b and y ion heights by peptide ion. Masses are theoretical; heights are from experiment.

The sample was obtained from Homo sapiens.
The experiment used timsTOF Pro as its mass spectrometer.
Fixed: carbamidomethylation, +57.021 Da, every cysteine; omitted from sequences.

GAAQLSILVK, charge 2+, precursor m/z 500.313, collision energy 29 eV
359.2653 | 507 = y3+; 472.3493 | 848 = y4+;
528.2776 | 98 = b6+; 559.3813 | 999 = y5+;
672.4655 | 447 = y6+; 800.5240 | 340 = y7+;
871.5612 | 227 = y8+

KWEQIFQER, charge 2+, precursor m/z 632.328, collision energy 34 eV
304.1616 | 296 = y2+; 315.1815 | 897 = b2+;
432.2201 | 122 = y3+; 444.2242 | 306 = b3+;
572.2827 | 336 = b4+; 579.2885 | 866 = y4+;
685.3668 | 479 = b5+; 692.3726 | 520 = y5+;
820.4312 | 999 = y6+; 949.4738 | 999 = y7+;
1135.5531 | 489 = y8+

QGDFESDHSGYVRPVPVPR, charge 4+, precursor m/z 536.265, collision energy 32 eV
272.1717 | 125 = y2+; 371.2401 | 152 = y3+;
410.7612 | 226 = y7++; 460.2954 | 189 = y8++;
468.2929 | 483 = y4+; 541.8271 | 249 = y9++;
567.3613 | 160 = y5+; 570.3378 | 487 = y10++;
613.8538 | 999 = y11++; 664.4141 | 744 = y6+;
682.3833 | 711 = y12++; 739.8968 | 64 = y13++;
783.4128 | 121 = y14++; 820.5152 | 115 = y7+;
847.9341 | 171 = y15++; 886.4053 | 68 = b16++;
916.3431 | 47 = b8+

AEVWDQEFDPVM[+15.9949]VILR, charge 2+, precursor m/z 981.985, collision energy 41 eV
288.2030 | 797 = y2+; 300.1554 | 729 = b3+;
401.2871 | 756 = y3+; 486.2347 | 999 = b4+;
500.3555 | 621 = y4+; 601.2617 | 567 = b5+;
647.3909 | 324 = y5+; 729.3203 | 135 = b6+;
843.5121 | 270 = y7+; 858.3629 | 770 = b7+;
958.5390 | 756 = y8+; 1005.4312 | 648 = b8+;
1105.6074 | 364 = y9+; 1120.4581 | 635 = b9+;
1234.6500 | 310 = y10+; 1477.7356 | 702 = y12+

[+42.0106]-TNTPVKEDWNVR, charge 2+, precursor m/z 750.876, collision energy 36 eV
258.1085 | 723 = b2+; 274.1874 | 431 = y2+;
359.1561 | 672 = b3+; 456.2089 | 344 = b4+;
555.2773 | 525 = b5+; 574.3096 | 542 = y4+;
689.3365 | 293 = y5+; 818.3792 | 999 = y6+;
927.4418 | 181 = b8+; 946.4741 | 904 = y7+;
1045.5425 | 344 = y8+; 1142.5953 | 612 = y9+;
1243.6429 | 181 = y10+

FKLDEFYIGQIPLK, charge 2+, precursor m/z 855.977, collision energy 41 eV
260.1969 | 731 = y2+; 276.1707 | 641 = b2+;
357.2496 | 999 = y3+; 389.2547 | 679 = b3+;
470.3337 | 432 = y4+; 504.2816 | 358 = b4+;
598.3923 | 246 = y5+; 633.3243 | 380 = b5+;
655.4138 | 932 = y6+; 768.4978 | 276 = y7+;
780.3926 | 388 = b6+; 931.5612 | 358 = y8+;
943.4560 | 171 = b7+; 1056.5400 | 82 = b8+;
1078.6295 | 283 = y9+; 1113.5615 | 157 = b9+;
1207.6721 | 82 = y10+; 1241.6201 | 365 = b10+;
1322.6991 | 164 = y11+; 1354.7042 | 313 = b11+;
1435.7832 | 164 = y12+; 1451.7570 | 231 = b12+

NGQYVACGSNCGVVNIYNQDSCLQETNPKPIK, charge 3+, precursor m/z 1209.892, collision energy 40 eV
300.1302 | 465 = b3+; 463.1936 | 320 = b4+;
562.2620 | 191 = b5+; 582.3973 | 351 = y5+;
633.2991 | 412 = b6+; 696.4403 | 206 = y6+;
707.8716 | 458 = y12++; 850.3512 | 229 = b8+;
886.4358 | 473 = y15++; 926.5306 | 175 = y8+;
967.9675 | 999 = y16++; 1081.5310 | 648 = y18++;
1131.0652 | 359 = y19++; 1180.5994 | 793 = y20++;
1209.1101 | 214 = y21++; 1211.4568 | 229 = b11+;
1346.1469 | 92 = y23++; 1389.6630 | 290 = y24++;
1418.1736 | 374 = y25++; 1498.1890 | 214 = y26++